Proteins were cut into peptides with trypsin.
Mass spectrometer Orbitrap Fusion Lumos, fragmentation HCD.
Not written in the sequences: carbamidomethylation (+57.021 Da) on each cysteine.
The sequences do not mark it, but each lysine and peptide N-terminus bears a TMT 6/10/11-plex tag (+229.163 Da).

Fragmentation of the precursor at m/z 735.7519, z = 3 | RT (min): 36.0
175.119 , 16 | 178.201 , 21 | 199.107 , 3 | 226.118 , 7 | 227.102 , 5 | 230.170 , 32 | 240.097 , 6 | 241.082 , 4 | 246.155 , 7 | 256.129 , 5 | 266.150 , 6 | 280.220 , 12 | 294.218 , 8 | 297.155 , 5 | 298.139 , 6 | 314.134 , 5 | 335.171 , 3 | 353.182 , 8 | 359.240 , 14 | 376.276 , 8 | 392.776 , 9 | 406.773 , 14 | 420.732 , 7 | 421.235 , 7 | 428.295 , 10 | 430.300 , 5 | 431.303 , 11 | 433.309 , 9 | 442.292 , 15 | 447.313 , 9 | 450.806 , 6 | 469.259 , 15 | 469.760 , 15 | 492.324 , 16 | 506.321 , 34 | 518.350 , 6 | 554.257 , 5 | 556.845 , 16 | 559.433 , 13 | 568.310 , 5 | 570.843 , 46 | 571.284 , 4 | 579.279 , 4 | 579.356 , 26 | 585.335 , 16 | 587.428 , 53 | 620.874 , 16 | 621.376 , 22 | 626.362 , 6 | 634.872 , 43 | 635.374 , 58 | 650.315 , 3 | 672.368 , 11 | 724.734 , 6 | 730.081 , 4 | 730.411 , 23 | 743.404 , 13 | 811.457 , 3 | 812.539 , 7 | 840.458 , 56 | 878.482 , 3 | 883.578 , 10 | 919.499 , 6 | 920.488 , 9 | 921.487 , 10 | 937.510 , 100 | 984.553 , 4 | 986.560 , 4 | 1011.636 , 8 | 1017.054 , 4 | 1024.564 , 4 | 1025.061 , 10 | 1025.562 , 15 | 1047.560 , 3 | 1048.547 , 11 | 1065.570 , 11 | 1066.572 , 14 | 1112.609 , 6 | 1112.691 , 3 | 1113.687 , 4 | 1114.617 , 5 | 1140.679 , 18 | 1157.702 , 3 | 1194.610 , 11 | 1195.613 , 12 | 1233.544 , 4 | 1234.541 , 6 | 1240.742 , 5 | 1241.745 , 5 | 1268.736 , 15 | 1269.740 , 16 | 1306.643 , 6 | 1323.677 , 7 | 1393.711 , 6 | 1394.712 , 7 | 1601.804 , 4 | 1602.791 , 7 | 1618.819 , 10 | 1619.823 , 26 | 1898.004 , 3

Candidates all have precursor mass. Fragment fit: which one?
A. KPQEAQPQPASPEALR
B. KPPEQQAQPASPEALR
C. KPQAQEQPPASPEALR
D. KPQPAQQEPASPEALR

KPQAQEQPPASPEALR, candidate C. Matching the b and y ions to the spectrum gives 16 for A, 10 for B, 25 for C and 13 for D.

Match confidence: 0.99
Labelled peaks:
937.510 y9
635.374 b7++ iso1
840.458 y8
587.428 b1
570.843 b6++
634.872 b7++
506.321 b5++
230.170 tag ion
1140.679 b6
1269.740 b7 iso1
585.335 y5
175.119 y1
469.760 y9++ iso1
469.259 y9++
1268.736 b7
442.292 b4++
406.773 b3++
1066.572 y10 iso1
359.240 y3
743.404 y7
559.433 a1
1195.613 y11 iso1
1194.610 y11
672.368 y6
1048.547 y10-NH3
1065.570 y10
883.578 b4
1618.819 y15
921.487 y9-NH3 iso1
920.488 y9-NH3
1011.636 b5
353.182 PPAS internal
294.218 b1++
812.539 b3
1394.712 y13 iso1
226.118 PQ internal
421.235 y8++ iso1
420.732 y8++
1393.711 y13
298.139 PEA internal
919.499 y9-H2O
266.150 PPA internal
626.362 b7-NH3++
1241.745 a7 iso1
568.310 y5-NH3
256.129 PAS internal
314.134 SPE internal
297.155 PQA internal
1240.742 a7
554.257 PQAQE internal
227.102 PE internal
579.279 PPASPE internal
1601.804 y15-NH3
730.081 prec-NH3+++
1047.560 y10-H2O
199.107 PE-CO internal